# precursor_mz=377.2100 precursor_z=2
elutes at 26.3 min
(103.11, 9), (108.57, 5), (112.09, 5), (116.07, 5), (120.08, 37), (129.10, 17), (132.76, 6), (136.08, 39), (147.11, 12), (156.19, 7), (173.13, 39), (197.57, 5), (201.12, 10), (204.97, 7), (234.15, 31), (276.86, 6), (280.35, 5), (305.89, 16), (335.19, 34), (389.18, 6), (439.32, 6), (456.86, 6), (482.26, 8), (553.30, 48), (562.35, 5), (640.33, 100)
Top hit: LSAFTSK, secure
Chemical formula: C34H56N8O11 | Mass error: -1.9 ppm | Bond coverage: 6 of 6 | Protein match: Thy-1 membrane glycoprotein (THY1, P04216) | Location: 91-97 | Taxon: Homo sapiens | Measured neutral mass: 752.405 Da | Peptide ends: one end was not made by the enzyme | Residues the ladder does not order: none
Peak identities: 640.33 is y6, 553.30 is y5, 173.13 is a2, 120.08 is Imm-F, 335.19 is y3, 234.15 is y2, 129.10 is y1-H2O, 147.11 is y1, 201.12 is b2, 482.26 is y4

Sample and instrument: Material from Homo sapiens was analysed. The sample: material: cerebrospinal fluid. enzyme=trypsin. Recorded on Q Exactive HF.